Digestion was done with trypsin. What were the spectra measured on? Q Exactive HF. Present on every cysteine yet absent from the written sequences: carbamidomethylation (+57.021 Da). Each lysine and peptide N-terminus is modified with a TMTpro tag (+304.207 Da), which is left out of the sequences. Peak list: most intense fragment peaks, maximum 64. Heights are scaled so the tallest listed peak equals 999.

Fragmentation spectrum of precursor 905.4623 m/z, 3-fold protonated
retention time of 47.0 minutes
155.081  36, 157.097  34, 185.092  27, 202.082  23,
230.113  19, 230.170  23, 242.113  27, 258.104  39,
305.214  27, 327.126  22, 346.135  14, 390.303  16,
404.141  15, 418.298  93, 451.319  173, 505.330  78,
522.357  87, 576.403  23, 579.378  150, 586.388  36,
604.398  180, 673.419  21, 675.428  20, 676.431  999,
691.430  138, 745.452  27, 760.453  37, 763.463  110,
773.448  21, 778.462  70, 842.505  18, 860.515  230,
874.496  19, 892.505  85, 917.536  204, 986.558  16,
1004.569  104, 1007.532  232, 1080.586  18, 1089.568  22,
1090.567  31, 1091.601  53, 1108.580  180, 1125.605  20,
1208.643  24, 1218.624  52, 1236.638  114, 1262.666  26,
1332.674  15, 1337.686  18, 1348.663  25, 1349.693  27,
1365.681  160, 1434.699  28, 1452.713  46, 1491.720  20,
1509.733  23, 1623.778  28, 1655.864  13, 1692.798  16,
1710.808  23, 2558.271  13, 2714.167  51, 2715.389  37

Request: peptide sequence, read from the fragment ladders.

With m/z 905.4623 and charge 3+, the precursor has a neutral mass of 2713.365 Da.

The y ions, taken from the C-terminus, build up from water plus a proton (19.018):
y1 451.319: +432.301 = K(+304.21)
y2 522.357: +71.038 = A
y3 579.378: +57.021 = G
y4 676.431: +97.053 = P
y5 763.463: +87.032 = S
y6 860.515: +97.052 = P
y7 917.536: +57.021 = G
y8 1004.569: +87.033 = S
y9 1091.601: +87.032 = S
y11 1262.666: +171.065 = a gap that may be G + N (this step gives no order)
y12 1349.693: +87.027 = S
How far from the last y ion to MH+? 1364.68 = a stretch of undetermined residues

The b ladder begins at 1.007 (a proton) and is read from the N-terminus:
b1 418.298: +417.291 = L/I with the terminal +304.21
b2 505.330: +87.032 = S
b3 604.398: +99.068 = V
b4 691.430: +87.032 = S
b5 778.462: +87.032 = S
b6 892.505: +114.043 = N
b7 1007.532: +115.027 = D
b8 1108.580: +101.048 = T
b9 1236.638: +128.058 = Q
b10 1365.681: +129.043 = E
b11 1452.713: +87.032 = S
b12 1509.733: +57.020 = G
b13 1623.778: +114.045 = N
b14 1710.808: +87.030 = S

With a calculated mass of 2713.365 Da, LSVSSNDTQESGNSSGPSPGAK is the matched peptide. The ladders do not distinguish L from I.

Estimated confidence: near certain, 99%
Fragment annotation: 451.319 = y1; 522.357 = y2; 579.378 = y3; 676.431 = y4; 763.463 = y5; 860.515 = y6; 917.536 = y7; 1004.569 = y8; 1091.601 = y9; 1262.666 = y11; 1349.693 = y12; 418.298 = b1; 505.330 = b2; 604.398 = b3; 691.430 = b4; 778.462 = b5; 892.505 = b6; 1007.532 = b7; 1108.580 = b8; 1236.638 = b9; 1365.681 = b10; 1452.713 = b11; 1509.733 = b12; 1623.778 = b13; 1710.808 = b14; 745.452 = y5-H2O; 842.505 = y6-H2O; 986.558 = y8-H2O; 1332.674 = y12-NH3; 586.388 = b3-H2O; 673.419 = b4-H2O; 760.453 = b5-H2O; 874.496 = b6-H2O; 1090.567 = b8-H2O; 1218.624 = b9-H2O; 1348.663 = b10-NH3; 1434.699 = b11-H2O; 1491.720 = b12-H2O; 1692.798 = b14-H2O; 390.303 = a1; 576.403 = a3; 1080.586 = a8; 1208.643 = a9; 1337.686 = a10; 155.081 = internal-GP; 157.097 = internal-PS-CO; 185.092 = internal-PS; 202.082 = internal-SN; 230.113 = internal-TQ; 242.113 = internal-SGP; 346.135 = internal-SGNS; 404.141 = internal-SSND; 305.214 = cleaved tag